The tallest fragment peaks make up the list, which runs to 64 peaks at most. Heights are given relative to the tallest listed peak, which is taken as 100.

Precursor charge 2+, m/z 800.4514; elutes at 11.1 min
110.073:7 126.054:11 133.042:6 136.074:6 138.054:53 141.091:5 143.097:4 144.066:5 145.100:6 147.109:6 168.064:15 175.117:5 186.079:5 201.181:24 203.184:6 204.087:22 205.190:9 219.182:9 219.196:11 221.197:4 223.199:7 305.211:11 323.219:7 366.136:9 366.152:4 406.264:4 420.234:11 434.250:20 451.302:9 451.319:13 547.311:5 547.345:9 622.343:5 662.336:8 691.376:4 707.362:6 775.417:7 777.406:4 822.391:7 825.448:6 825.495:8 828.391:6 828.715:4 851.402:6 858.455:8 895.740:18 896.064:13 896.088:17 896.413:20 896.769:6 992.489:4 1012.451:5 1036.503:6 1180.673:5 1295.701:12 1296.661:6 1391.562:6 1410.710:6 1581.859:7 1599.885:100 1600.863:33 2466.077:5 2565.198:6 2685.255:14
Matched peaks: immonium C(cam) (133.042); tag ion (305.211); b(1) (420.234); y(1) (451.319); b(3) (662.336); b(4) (775.417); y(4) (825.495); b(5)-H2O (858.455); b(6) (1036.503); y(7) (1180.673)
Proposed peptide: [iTRAQ8plex]-DNQLTC[Carbamidomethyl]IK[iTRAQ8plex]
Probability correct: 90%
Calculated mass: 1598.8912 Da; Bond coverage: 5 of 7; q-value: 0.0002; Residues whose order the peaks leave open: N2-Q3, T5-C6

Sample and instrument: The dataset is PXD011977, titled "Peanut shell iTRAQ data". The specimen is from Arachis hypogaea. Conditions of this sample: run type: fraction series; material: shell; extract: high-pH reversed-phase peptide fraction; itraq channels: mixed treatment conditions. The digest was prepared with trypsin. The mass spectrometer used for acquisition was TripleTOF 5600.